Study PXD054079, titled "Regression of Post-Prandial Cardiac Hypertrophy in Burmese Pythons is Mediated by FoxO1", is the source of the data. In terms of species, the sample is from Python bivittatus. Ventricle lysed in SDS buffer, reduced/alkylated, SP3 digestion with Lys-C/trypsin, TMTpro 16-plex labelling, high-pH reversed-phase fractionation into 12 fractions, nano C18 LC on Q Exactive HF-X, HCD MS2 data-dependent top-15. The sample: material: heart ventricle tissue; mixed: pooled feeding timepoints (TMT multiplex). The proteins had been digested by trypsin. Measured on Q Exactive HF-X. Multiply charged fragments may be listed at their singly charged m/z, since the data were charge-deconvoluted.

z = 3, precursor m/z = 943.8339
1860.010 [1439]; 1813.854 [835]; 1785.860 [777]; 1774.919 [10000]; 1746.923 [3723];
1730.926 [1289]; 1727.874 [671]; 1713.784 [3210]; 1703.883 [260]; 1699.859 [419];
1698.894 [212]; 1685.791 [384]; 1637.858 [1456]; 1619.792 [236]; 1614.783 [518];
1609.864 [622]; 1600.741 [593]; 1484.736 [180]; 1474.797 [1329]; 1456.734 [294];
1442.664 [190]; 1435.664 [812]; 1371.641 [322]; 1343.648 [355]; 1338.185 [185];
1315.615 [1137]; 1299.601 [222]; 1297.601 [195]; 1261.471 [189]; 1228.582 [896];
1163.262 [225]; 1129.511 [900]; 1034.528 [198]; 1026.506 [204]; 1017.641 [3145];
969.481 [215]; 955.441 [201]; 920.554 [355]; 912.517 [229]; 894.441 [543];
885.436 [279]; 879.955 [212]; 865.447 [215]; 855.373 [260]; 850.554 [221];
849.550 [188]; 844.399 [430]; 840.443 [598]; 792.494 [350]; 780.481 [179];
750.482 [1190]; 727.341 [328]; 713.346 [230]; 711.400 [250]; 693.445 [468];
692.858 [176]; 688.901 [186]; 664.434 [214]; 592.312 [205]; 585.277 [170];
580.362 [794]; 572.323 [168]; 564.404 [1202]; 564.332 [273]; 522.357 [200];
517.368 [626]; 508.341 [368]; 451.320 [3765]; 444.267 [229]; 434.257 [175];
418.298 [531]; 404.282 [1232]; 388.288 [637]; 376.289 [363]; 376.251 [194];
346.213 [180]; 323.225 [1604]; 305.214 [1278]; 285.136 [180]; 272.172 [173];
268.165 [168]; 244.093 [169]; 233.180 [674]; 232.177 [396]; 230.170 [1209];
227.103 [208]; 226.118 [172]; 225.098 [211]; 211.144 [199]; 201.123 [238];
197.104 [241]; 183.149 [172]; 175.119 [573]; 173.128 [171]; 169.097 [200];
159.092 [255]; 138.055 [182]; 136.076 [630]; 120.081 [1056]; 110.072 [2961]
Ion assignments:
  451.32 y1
  1713.78 b12
  1017.64 y6
  110.07 immonium H
  305.21 tag ion
  564.40 y2
  750.48 y3
  1315.62 b9
  120.08 immonium F
  1129.51 b7
  1228.58 b8
  840.44 b5
  1685.79 a12
  564.33 b3
  159.09 immonium W
  711.40 b4
  1297.60 b9-H2O
  849.55 y4
  268.17 int. VPA
Call: [TMTpro]-TASFEC[Carbamidomethyl]EVSHFNVPAVWLK[TMTpro]
Confidence: 99%
Also possible: n/a
PTMs: a TMTpro tag on the N-terminus, carbamidomethylation on C6 and a TMTpro tag on K19
Monoisotopic mass: 2828.4817 Da
Error: -0.6 ppm
Intensity explained: 33%
Backbone bonds with an ion: 12 of 18
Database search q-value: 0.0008
Measured neutral mass: 2828.480 Da